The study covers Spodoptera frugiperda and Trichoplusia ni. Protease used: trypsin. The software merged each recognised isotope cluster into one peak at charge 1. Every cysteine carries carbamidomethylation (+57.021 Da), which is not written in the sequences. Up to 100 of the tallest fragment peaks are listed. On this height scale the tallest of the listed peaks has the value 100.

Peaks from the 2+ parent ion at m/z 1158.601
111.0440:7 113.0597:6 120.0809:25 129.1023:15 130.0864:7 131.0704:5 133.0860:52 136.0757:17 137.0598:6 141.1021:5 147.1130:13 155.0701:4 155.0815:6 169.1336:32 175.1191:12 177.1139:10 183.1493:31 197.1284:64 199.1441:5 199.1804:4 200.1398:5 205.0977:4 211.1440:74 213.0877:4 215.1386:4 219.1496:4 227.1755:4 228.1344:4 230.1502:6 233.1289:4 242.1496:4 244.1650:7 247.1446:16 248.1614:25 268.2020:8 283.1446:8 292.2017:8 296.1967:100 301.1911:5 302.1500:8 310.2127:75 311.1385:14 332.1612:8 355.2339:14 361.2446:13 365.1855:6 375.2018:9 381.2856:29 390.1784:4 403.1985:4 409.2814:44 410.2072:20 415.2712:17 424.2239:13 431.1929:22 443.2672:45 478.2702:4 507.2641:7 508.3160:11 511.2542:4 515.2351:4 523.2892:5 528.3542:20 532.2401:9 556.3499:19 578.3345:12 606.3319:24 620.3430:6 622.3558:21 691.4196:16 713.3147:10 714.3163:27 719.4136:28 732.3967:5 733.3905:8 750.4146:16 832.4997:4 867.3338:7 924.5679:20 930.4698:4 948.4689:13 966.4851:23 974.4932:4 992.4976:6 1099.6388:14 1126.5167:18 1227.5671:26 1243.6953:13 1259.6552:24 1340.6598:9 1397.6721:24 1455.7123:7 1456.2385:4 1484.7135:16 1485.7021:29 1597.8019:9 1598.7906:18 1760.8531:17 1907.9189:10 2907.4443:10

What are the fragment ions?
m/z 120.0809: imm(F)
m/z 129.1023: y(1)-18
m/z 130.0864: y(1)-17
m/z 136.0757: imm(Y)
m/z 147.1130: y(1)
m/z 183.1493: a(2)
m/z 211.1440: b(2)
m/z 230.1502: y(2)-18
m/z 248.1614: y(2)
m/z 292.2017: b(3)-18
m/z 296.1967: internal PVV
m/z 310.2127: b(3)
m/z 361.2446: y(3)
m/z 375.2018: internal NFI
m/z 381.2856: a(4)
m/z 390.1784: internal QNF
m/z 409.2814: b(4)
m/z 410.2072: internal VFY
m/z 424.2239: internal FYL
m/z 443.2672: internal PVVF
m/z 508.3160: y(4)
m/z 511.2542: internal FYLS
m/z 523.2892: internal VFYL
m/z 528.3542: a(5)
m/z 556.3499: b(5)
m/z 606.3319: internal PVVFY
m/z 622.3558: y(5)
m/z 691.4196: a(6)
m/z 719.4136: b(6)
m/z 733.3905: y(6)-17
m/z 750.4146: y(6)
m/z 832.4997: b(7)
m/z 966.4851: y(8)
m/z 1126.5167: y(9)
m/z 1227.5671: y(10)
m/z 1340.6598: y(11)
m/z 1397.6721: y(12)
m/z 1484.7135: y(13)
m/z 1597.8019: y(14)
m/z 1760.8531: y(15)
m/z 1907.9189: y(16)

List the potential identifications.
LPVVFYLSGLTCSEQNFITK - secure

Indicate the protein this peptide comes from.
S-formylglutathione hydrolase (SFRICE_026183, A0A2H1WY20, Spodoptera frugiperda), residues 82 to 101 (not unique: other genes encoding it, 1).

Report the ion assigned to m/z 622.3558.
Identity of m/z 622.3558: y(5) - the last 5 residues (NFITK), charge 1+.